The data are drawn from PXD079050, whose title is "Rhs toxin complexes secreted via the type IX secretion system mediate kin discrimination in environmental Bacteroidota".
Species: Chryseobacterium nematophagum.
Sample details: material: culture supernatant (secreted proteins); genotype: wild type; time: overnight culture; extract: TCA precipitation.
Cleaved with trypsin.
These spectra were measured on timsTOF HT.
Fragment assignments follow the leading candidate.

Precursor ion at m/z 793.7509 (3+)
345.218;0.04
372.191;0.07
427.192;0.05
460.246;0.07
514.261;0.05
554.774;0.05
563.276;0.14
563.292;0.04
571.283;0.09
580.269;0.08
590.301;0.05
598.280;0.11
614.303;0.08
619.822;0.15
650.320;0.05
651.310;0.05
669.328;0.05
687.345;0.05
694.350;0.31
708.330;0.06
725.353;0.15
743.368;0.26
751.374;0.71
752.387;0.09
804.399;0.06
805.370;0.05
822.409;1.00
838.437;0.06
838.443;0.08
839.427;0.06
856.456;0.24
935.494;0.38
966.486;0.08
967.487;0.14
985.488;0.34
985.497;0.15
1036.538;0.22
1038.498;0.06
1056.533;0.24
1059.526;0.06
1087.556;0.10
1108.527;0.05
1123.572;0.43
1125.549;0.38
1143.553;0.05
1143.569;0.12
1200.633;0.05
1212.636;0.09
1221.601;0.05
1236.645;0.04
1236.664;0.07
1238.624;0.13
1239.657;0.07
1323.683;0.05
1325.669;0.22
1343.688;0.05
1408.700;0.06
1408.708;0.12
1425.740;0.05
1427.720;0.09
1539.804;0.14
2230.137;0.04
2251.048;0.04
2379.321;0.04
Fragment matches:
ion	m/z
y8	822.409
y7	751.374
y11	1123.572
b13-18	1125.549
y9	935.494
y6	694.350
b9	743.368
b10	856.456
b12	1056.533
y10	1036.538
b15-18	1325.669
b11	985.497
b9-18	725.353
b11-18	967.487
b17-18	1539.804
b14-18	1238.624
b13	1143.569
b7-17	598.280
b16-17	1427.720
b10-18	838.443
y4	460.246
y12	1236.664
y17-18^2	838.437
y8-18	804.399
b10-17	839.427
b8-17	669.328
b6	514.261
y13	1323.683
b15	1343.688
y5-17	590.301
y3	345.218
Leading candidate: QLGGSATAGLEASISTLAGSFDAVR
Assignment confidence: 99%
Modifications: none; Matched intensity: 71%; Backbone bonds with an ion: 14 of 24; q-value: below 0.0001; Measured neutral mass: 2378.231 Da